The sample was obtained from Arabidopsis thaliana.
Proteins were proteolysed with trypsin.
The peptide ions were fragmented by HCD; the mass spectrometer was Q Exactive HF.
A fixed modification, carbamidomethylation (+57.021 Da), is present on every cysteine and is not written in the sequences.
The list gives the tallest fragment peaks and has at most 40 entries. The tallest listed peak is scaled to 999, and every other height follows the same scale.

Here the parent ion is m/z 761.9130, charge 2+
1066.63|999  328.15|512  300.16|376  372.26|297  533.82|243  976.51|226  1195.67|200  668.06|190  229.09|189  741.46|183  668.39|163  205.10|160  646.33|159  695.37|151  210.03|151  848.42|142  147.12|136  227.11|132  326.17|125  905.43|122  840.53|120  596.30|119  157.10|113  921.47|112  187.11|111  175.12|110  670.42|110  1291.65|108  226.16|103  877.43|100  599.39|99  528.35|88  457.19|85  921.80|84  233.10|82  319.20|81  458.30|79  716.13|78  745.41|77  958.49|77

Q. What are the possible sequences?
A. [Acetyl]-ADVEPEVAAAGVPKK
Reliability: 99%

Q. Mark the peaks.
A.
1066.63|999[y11]  328.15|512[b3]  300.16|376[a3]  372.26|297[y3]  533.82|243[y11²⁺]  976.51|226[none]  1195.67|200[y12]  668.06|190[none]  229.09|189[none]  741.46|183[y8]  668.39|163[none]  205.10|160[none]  646.33|159[none]  695.37|151[none]  210.03|151[none]  848.42|142[none]  147.12|136[none]  227.11|132[none]  326.17|125[internal VEP]  905.43|122[none]  840.53|120[y9]  596.30|119[none]  157.10|113[none]  921.47|112[none]  187.11|111[none]  175.12|110[none]  670.42|110[y7]  1291.65|108[none]  226.16|103[none]  877.43|100[none]  599.39|99[y6]  528.35|88[y5]  457.19|85[b4]  921.80|84[none]  233.10|82[none]  319.20|81[none]  458.30|79[none]  716.13|78[none]  745.41|77[none]  958.49|77[none]
Probably co-isolated: TMDTVKDVWETAK (2+, m/z 762.38): y3 319.20, y7 848.42, y8 976.51, y11 1291.65